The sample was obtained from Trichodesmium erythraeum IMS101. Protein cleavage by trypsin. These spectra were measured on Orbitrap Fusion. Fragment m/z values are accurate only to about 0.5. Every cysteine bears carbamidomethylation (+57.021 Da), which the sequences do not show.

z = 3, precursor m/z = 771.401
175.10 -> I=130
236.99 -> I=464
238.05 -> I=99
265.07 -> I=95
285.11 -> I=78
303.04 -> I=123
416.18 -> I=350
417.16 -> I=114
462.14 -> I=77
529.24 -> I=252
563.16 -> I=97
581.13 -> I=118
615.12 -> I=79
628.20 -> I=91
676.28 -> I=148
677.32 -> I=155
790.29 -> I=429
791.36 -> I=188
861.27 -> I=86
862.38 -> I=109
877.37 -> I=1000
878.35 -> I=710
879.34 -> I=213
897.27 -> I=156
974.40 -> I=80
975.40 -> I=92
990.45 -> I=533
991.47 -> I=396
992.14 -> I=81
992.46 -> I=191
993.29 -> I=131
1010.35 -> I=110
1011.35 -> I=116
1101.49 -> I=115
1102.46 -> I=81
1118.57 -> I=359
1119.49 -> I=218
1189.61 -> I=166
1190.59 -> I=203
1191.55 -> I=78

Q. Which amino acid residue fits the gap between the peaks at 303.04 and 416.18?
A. The spacing comes out at 113.14. That corresponds to leucine or isoleucine (L/I), residue mass 113.08.

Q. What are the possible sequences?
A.
1. TYSQTNSDLLAQLSNFLLQR	0.99

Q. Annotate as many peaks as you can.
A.
mz,ion
175.10,y1
236.99,a2
265.07,b2
285.11,y2-H2O
303.04,y2
416.18,y3
417.16,y3 M+1
462.14,b4-H2O
529.24,y4
563.16,b5-H2O
581.13,b5
676.28,y5
790.29,y6
791.36,y6 M+1
877.37,y7
878.35,y7 M+1
897.27,b8
990.45,y8
991.47,y8 M+1
1010.35,b9
1101.49,y9-NH3
1102.46,y9-NH3 M+1
1118.57,y9
1119.49,y9 M+1
1189.61,y10

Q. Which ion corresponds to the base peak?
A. Identity of m/z 877.37: y7 - the last 7 residues (SNFLLQR), charge 1+.

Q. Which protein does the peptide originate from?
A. Glycine--tRNA ligase beta subunit (glyS, Q10WA6), residues 523 to 542.

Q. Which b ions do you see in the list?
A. b2, b5, b8 and b9.